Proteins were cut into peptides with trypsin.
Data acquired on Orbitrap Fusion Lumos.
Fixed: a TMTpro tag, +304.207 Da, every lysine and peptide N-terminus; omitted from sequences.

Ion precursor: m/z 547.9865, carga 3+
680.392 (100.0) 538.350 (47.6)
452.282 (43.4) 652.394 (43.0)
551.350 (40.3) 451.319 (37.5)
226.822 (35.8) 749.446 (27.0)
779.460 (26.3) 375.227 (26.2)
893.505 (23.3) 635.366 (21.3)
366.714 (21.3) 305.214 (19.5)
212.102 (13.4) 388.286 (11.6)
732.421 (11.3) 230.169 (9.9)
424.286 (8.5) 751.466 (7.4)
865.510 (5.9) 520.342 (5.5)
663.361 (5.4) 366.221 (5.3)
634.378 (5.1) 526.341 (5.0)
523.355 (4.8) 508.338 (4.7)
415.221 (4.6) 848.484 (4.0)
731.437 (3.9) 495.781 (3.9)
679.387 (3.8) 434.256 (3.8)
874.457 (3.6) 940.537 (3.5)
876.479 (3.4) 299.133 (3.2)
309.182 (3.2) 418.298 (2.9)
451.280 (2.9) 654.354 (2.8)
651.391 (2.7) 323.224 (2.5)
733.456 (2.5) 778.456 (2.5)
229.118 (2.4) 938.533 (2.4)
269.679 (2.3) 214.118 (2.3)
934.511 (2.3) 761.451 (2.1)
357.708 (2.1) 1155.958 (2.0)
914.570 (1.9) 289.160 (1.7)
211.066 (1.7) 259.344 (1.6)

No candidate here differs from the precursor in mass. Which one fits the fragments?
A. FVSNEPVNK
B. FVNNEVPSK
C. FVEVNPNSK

C
Ion types: b and y; matched: 3 for A, 5 for B and 11 for C.

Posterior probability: 99%
Explained peaks: int(NP) = 212.102, int(VN) = 214.118, int(VE) = 229.118, y_2++ = 269.679, int(PNS) = 299.133, intact tag = 305.214, y_4-H2O++ = 366.221, y_4-NH3++ = 366.714, y_4++ = 375.227, a_1 = 424.286, y_1 = 451.319, b_1 = 452.282, y_2-H2O = 520.342, a_2 = 523.355, y_2 = 538.350, b_2 = 551.350, y_3-H2O = 634.378, y_3-NH3 = 635.366, y_3 = 652.394, b_3 = 680.392, y_4-H2O = 731.437, y_4-NH3 = 732.421, y_4 = 749.446, a_4 = 751.466, b_4-H2O = 761.451, b_4 = 779.460, a_5 = 865.510, b_5-NH3 = 876.479, b_5 = 893.505